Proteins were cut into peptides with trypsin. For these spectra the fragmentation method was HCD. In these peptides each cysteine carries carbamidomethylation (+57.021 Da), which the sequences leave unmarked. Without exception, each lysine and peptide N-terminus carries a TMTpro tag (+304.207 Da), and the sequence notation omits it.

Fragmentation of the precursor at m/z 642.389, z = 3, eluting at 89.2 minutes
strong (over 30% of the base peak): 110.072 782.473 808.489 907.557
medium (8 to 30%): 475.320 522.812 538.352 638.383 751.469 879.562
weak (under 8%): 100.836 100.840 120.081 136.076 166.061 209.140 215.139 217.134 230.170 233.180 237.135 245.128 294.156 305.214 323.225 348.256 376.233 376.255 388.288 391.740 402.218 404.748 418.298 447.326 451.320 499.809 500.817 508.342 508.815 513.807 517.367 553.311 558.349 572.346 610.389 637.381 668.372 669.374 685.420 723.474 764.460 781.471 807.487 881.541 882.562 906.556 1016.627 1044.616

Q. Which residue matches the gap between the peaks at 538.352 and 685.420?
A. The difference is 147.068, which corresponds to phenylalanine (F), residue mass 147.068.

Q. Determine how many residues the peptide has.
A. 12 residues long.

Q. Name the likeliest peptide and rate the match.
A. AVYIGVHVPFSK (firm, 99%)

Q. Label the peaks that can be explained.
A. {"imm. H": 110.07, "imm. F": 120.08, "imm. Y": 136.08, "internal-VH-CO": 209.14, "internal-PF-CO": 217.13, "internal-VH": 237.14, "internal-PF": 245.13, "internal-GVH": 294.16, "cleaved tag": 305.21, "a1": 348.26, "b1": 376.26, "y4++": 391.74, "a2": 447.33, "y1": 451.32, "b2": 475.32, "b7-H2O++": 513.81, "b7++": 522.81, "y2": 538.35, "b8++": 572.35, "a3": 610.39, "b3": 638.38, "y3": 685.42, "a4": 723.47, "b4": 751.47, "y4-H2O": 764.46, "y4": 782.47, "b5": 808.49, "a6": 879.56, "y5": 881.54, "b6": 907.56, "a7": 1016.63, "b7": 1044.62}

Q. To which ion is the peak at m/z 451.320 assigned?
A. The ion y1 accounts for m/z 451.320: the last residue (K), charge 1+.

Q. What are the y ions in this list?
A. y1, y2, y3, y4 and y5.